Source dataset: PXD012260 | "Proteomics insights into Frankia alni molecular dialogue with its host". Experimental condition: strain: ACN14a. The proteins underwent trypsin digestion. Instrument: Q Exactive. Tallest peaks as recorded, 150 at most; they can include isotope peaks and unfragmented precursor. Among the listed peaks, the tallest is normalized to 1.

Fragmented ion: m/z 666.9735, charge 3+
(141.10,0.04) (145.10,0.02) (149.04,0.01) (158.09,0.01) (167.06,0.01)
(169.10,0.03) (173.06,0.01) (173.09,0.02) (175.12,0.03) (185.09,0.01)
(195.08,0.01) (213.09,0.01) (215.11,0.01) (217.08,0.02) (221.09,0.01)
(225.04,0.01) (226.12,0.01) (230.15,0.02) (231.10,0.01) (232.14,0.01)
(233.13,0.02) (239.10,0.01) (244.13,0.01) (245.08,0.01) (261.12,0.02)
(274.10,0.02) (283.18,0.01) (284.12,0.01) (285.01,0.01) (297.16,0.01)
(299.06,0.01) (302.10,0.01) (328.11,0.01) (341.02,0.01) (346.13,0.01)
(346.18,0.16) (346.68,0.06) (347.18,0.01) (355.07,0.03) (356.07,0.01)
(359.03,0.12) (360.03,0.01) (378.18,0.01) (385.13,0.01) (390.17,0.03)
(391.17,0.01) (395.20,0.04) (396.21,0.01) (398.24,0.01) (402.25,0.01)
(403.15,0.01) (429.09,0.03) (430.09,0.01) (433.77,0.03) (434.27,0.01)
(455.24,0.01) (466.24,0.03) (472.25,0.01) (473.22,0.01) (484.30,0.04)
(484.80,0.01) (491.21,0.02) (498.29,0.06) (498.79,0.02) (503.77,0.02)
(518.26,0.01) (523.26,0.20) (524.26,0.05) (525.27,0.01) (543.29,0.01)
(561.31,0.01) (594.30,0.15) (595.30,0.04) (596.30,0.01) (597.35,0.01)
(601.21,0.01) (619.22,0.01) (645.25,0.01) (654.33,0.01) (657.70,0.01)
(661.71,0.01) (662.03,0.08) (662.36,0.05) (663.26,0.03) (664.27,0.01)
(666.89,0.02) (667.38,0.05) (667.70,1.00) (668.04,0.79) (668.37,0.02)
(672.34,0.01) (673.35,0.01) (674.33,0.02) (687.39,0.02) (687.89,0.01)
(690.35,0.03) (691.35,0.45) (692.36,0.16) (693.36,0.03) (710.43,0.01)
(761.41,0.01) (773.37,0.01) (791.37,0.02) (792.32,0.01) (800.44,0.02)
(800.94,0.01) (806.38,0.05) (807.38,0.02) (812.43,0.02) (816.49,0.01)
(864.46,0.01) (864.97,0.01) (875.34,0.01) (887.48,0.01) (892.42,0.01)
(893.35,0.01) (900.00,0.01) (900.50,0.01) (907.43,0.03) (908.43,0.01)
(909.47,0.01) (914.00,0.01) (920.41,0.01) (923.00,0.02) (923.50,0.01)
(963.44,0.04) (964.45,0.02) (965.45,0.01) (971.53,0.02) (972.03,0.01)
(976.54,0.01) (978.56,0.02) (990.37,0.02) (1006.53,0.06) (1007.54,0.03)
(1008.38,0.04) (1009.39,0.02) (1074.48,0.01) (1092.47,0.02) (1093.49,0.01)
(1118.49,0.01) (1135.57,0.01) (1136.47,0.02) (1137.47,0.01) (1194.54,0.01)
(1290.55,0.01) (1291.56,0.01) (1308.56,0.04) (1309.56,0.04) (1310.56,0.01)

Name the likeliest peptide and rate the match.
ATKPYETGDETDPAGAYGR (confidence 0.99)

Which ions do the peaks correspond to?
y7 691.35
y5 523.26
y7++ 346.18
y7 M+1 692.36
y6 594.30
y7++ M+1 346.68
y8 806.38
y5 M+1 524.26
b12 1308.56
b9 963.44
y6 M+1 595.30
y3 395.20
internal PA-CO 141.10
b12 M+1 1309.56
internal PYETGD 663.26
y1 175.12
internal PYE 390.17
y4 466.24
y7 M+2 693.36
internal PA 169.10
y9 907.43
b6 690.35
internal PY-CO 233.13
b9 M+1 964.45
internal PYET 491.21
y7-NH3 674.33
a2 145.10
internal PY 261.12
internal TK 230.15
internal TD 217.08
b2 173.09
y8 M+1 807.38
internal TGD 274.10
internal DE 245.08
y2 232.14
internal DP 213.09
internal PAG 226.12
internal ETGD 403.15
b12-H2O M+1 1291.56
y3-NH3 378.18
internal DP-CO 185.09
internal KPYE 518.26
b12 M+2 1310.56
y9 M+1 908.43
y7++ M+2 347.18
internal PAGA 297.16
b12-H2O 1290.55
internal GD 173.06
b9-H2O++ 473.22
y3 M+1 396.21
internal PYETGD M+1 664.27
b3-H2O 283.18
internal GDE 302.10
b6-H2O 672.34
b5 561.31
y1-NH3 158.09
b9 M+2 965.45
internal PYE M+1 391.17
y5 M+2 525.27
b5-H2O 543.29
y6 M+2 596.30
internal DPA 284.12
y2-NH3 215.11
b10-H2O 1074.48
internal ET 231.10
b4 398.24
Looks chimeric with: RAAVQALREPPPSPEQVR/3 at m/z 667.71, with y3 402.25, b6 597.35, b7 710.43, y7 812.43, y9 1006.53, y10 1135.57